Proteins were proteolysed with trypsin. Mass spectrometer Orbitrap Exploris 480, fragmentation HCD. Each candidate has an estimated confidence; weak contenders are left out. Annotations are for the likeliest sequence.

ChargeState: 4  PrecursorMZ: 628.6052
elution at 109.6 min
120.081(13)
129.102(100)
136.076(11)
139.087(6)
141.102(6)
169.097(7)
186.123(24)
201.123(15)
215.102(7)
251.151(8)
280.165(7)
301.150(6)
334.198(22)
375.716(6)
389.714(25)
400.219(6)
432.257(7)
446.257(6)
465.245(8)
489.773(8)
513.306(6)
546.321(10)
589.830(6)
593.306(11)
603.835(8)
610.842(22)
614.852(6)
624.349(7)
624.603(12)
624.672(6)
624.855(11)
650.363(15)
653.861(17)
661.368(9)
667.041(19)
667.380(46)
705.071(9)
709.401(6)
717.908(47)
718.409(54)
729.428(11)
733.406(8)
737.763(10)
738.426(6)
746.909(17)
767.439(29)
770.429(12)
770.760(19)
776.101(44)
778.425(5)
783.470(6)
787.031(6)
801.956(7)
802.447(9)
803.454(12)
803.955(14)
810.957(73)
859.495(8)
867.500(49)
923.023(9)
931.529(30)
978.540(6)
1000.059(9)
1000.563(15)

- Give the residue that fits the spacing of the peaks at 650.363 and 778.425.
  Observed difference: 128.062. Matching residue: glutamine (Q). Residue mass: 128.059.

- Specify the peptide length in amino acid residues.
  Length: 22 residues.

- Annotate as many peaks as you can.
  546.321 y9^2+, 610.842 y10^2+, 667.380 y11^2+, 717.908 y12^2+, 767.439 y13^2+, 810.957 y14^2+, 867.500 y15^2+, 931.529 y16^2+, 1000.059 y17^2+, 667.041 y17^3+, 737.763 y19^3+, 776.101 y20^3+, 186.123 b2, 301.150 b3, 400.219 b4, 513.306 b5, 650.363 b6, 778.425 b7, 389.714 b7^2+, 446.257 b8^2+, 978.540 b9, 489.773 b9^2+, 589.830 b11^2+, 661.368 b17^3+, 129.102 y1-H2O, 709.401 y12-NH3^2+, 801.956 y14-H2O^2+, 802.447 y14-NH3^2+, 923.023 y16-NH3^2+, 169.097 b2-NH3, 624.349 p-NH3^4+, 201.123 int LS, 215.102 int DV, 251.151 int IH, 465.245 int DVIH, 136.076 immonium Y, 624.603 p-NH3^4+ M+1, 624.855 p-NH3^4+ M+2, 718.409 y12^2+ M+1, 1000.563 y17^2+ M+1

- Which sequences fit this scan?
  {"GKDVIHQLSVTLEELYRGAVRK": "very high"}

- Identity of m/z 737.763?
  m/z 737.763, ion y19^3+, the last 19 residues (VIHQLSVTLEELYRGAVRK), charge 3+.

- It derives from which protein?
  DnaJ homolog subfamily A member 1 (LOC113500490, A0A7E5W8U8), residues 110 to 131.

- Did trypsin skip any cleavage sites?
  3 in total, after K2, R17 and R21.

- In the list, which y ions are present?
  y9, y10, y11, y12, y13, y14, y15, y16, y17, y19 and y20.